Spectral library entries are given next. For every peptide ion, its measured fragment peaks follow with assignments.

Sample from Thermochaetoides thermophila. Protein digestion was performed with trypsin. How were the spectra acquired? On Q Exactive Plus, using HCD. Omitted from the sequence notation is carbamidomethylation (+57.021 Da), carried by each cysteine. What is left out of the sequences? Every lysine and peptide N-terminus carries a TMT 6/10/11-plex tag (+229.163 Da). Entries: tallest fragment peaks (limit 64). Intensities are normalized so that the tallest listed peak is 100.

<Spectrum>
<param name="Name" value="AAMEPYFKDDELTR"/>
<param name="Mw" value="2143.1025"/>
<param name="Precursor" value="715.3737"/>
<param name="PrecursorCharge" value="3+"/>
<mzs>120.080 136.075 158.092 173.149 173.463 175.119 230.170 259.139 273.211 276.166 301.206 333.187 344.248 372.244 389.249 431.710 475.287 503.283 518.292 530.313 535.247 604.332 626.839 632.326 633.322 691.372 698.887 700.701 709.372 729.376 735.384 748.338 756.400 756.898 805.426 813.914 821.417 821.917 862.414 864.438 878.435 886.938 892.442 906.457 920.980 922.458 934.978 957.976 963.498 976.492 984.980 985.488 990.470 992.524 993.493 993.993 1105.595 1124.539 1252.669 1354.662 1355.664 1357.676 1470.701 1512.785</mzs>
<intensities>7.51 10.70 7.10 5.43 5.32 37.69 48.05 11.12 12.74 4.85 22.11 13.69 4.62 21.08 18.22 4.62 4.37 27.06 55.70 4.58 9.36 14.64 7.01 78.86 61.69 8.60 10.22 9.04 16.21 4.24 4.43 9.16 36.68 93.10 14.96 59.22 7.31 8.02 22.79 15.44 40.67 11.52 11.96 11.35 6.86 20.95 15.81 25.04 5.28 6.14 9.68 19.88 10.56 11.79 27.92 100.00 4.72 4.69 5.88 6.21 8.81 12.01 4.52 8.32</intensities>
<assignment>"Imm-F" "Imm-Y" "y1-NH3" "" "" "y1" "intact tag" "y2-NH3" "a1" "y2" "b1" "" "a2" "b2" "y3" "" "a3" "b3" "y4" "" "" "a4" "y8(2+)" "b4" "y5" "" "b8(2+)" "" "precursor-H2O(3+)" "b5" "int(FKDD)" "y6" "b9(2+)" "y10(2+)" "" "b10(2+)" "y11(2+)" "y11(2+) isotope" "" "" "b11(2+)" "y12(2+)" "b6" "" "" "y13(2+)" "b12(2+)" "" "" "b13-H2O(2+)" "" "" "" "" "" "" "y7" "" "y8" "" "" "" "" "y10"</assignment>
</Spectrum>
Chance of being right: 0.99

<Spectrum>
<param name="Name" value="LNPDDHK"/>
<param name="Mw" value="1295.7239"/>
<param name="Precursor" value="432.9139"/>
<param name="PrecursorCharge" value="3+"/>
<mzs>110.071 156.076 175.118 213.086 225.098 230.170 236.066 248.165 248.180 253.092 257.170 271.103 297.165 304.688 305.678 314.683 315.258 328.113 330.269 343.253 354.678 359.206 360.280 372.197 375.272 376.275 386.259 411.718 412.272 420.723 420.907 426.911 429.226 429.301 438.231 447.236 456.293 457.296 461.234 470.239 471.311 472.295 477.745 513.333 528.288 554.348 570.301 571.809 579.380 597.391 608.372 609.355 627.358 628.361 669.376 686.396 711.463 712.409 743.387 753.371 766.391 767.380 784.403 840.440</mzs>
<intensities>57.47 4.16 5.30 4.48 6.24 58.40 4.87 3.51 3.85 11.04 48.34 2.51 10.55 2.60 10.41 24.78 11.87 5.97 2.82 29.47 2.40 3.82 3.47 2.97 3.56 100.00 4.28 6.10 2.86 11.75 3.14 15.08 3.47 9.99 5.47 3.46 4.19 98.44 5.55 5.55 5.87 6.23 3.85 34.40 6.06 3.33 3.14 2.82 2.61 4.34 3.63 4.02 2.91 16.16 41.97 2.79 2.56 3.84 6.69 2.43 2.38 2.49 47.68 5.15</intensities>
<assignment>"Imm-H" "" "" "int(PD)" "int(DH-CO)" "intact tag" "" "" "" "int(DH)" "y2(2+)" "" "" "" "y3-H2O(2+)" "y3(2+)" "a1" "int(PDD)" "" "b1" "" "" "" "y4(2+)" "" "y1" "" "y5-H2O(2+)" "" "y5(2+)" "" "precursor-H2O(3+)" "" "a2" "" "" "" "b2" "b6(2+)" "" "" "" "y6(2+)" "y2" "" "b3" "" "" "" "" "" "" "" "y3" "b4" "" "" "" "y4" "" "b5-H2O" "b5-NH3" "b5" "y5"</assignment>
</Spectrum>
Chance of being right: 0.99